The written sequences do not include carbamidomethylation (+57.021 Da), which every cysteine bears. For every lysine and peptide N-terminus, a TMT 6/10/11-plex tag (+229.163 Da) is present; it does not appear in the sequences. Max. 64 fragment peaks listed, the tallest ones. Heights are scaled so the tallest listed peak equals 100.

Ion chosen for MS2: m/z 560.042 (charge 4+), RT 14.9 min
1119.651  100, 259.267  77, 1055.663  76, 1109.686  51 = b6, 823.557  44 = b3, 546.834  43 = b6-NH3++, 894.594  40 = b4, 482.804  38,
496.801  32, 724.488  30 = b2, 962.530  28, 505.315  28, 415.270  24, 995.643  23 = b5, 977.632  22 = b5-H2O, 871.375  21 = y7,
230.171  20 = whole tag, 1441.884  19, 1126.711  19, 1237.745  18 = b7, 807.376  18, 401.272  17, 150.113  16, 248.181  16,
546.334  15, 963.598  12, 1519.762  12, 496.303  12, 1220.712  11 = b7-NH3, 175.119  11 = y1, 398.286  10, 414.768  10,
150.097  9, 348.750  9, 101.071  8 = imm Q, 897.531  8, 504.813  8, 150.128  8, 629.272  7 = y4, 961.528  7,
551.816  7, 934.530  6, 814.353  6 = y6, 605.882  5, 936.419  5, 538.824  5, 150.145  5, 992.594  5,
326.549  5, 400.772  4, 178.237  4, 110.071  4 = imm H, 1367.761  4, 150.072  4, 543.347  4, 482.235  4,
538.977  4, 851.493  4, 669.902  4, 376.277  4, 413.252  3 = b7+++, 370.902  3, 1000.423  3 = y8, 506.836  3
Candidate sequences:
1) KHVATNQEGGQM[Dioxidation]QYR | fairly high
Molecular formula: C88[13C]8H155N27[15N]2O30S
Calculated monoisotopic mass: 2236.1424 Da
Matched intensity: 34%
Source protein: Catalase X (katX, P94377)
Residues: 393-407
Species: Bacillus subtilis
Residues whose order the peaks leave open: K1-H2, G10-Q11, M12-Y14

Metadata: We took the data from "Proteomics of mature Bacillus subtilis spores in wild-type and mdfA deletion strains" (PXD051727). Species sampled: Bacillus subtilis PY79. Conditions of this sample: strain: PY79; material: mature spores; extract: high pH reversed-phase peptide fraction; fraction: 4. The enzyme used for digestion was trypsin. The experiment used Orbitrap Fusion as its mass spectrometer.